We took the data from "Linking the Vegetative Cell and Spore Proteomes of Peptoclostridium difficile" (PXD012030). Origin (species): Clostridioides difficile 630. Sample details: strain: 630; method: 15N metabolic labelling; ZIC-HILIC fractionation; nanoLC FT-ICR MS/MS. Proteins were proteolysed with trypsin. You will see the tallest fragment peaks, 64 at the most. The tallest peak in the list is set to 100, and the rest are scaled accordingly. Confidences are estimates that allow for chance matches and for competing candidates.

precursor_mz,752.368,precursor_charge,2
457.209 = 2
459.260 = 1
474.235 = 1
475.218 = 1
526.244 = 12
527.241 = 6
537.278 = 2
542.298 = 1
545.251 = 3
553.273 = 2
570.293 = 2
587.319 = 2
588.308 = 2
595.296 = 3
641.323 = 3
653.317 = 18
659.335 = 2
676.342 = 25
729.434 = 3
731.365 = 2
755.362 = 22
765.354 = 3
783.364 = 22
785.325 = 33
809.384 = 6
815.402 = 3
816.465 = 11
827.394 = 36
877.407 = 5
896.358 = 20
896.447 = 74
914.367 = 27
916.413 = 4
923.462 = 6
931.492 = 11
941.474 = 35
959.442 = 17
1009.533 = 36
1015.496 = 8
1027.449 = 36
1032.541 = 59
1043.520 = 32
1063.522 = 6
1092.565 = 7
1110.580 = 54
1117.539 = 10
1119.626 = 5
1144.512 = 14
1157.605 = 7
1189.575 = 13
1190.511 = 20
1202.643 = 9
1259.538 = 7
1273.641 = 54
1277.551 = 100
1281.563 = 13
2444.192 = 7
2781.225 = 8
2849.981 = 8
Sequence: ILSYLEGSDGYMR (confidence 0.99)
Modifications: none | Bond coverage: 6 of 12 | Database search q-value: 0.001 | Species: Clostridioides difficile | Measured neutral mass: 1502.721 Da | Stretches of unproven order: G7-D9, G10-R13
Ions assigned: 459.26 -> b4-H2O, 526.24 -> y4, 785.33 -> y7, 896.36 -> y8-H2O, 914.37 -> y8, 1027.45 -> y9, 1190.51 -> y10, 1259.54 -> y11-H2O, 1277.55 -> y11